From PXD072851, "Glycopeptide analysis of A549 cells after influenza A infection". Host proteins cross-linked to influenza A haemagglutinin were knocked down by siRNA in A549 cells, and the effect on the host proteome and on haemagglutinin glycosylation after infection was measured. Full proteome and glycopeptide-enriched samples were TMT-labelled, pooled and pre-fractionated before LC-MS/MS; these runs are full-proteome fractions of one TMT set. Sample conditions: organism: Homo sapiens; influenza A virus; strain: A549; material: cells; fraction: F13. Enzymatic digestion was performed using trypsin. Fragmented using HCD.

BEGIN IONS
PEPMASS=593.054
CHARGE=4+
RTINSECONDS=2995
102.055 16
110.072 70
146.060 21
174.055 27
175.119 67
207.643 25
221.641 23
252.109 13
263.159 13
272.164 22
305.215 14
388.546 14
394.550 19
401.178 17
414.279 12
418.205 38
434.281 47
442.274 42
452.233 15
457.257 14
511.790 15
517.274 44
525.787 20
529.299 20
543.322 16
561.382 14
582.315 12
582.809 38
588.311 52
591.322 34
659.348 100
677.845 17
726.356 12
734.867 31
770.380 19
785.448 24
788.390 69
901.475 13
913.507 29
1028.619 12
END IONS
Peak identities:
659.348 y6
110.072 Imm-H
788.390 y7
175.119 y1
588.311 y5
517.274 y4
442.274 b1
418.205 y3
582.809 b7^2
734.867 b9^2
913.507 b5
785.448 b4
221.641 b1^2
272.164 b2^2
525.787 b6^2
770.380 y7-H2O
401.178 y3-NH3
677.845 b8^2
543.322 b2
102.055 Imm-E
452.233 b8^3
305.215 cleaved tag
457.257 b5^2
252.109 internal HN
901.475 y8
263.159 b2-H2O^2
726.356 b9-NH3^2
414.279 a1
Plausible peptides:
  (tmtpro)-HTLEQHNW(kyn)NIEAAVQDR: probable
Mods: a TMTpro tag on the N-terminus and oxidation to kynurenine on W8
Chemical formula: C95[13C]7H158N30[15N]2O33
Calculated monoisotopic mass: 2368.1845 Da
Explained intensity: 77%
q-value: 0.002
Protein match: FAS-associated factor 2 (FAF2, Q96CS3)
Residues: 34-50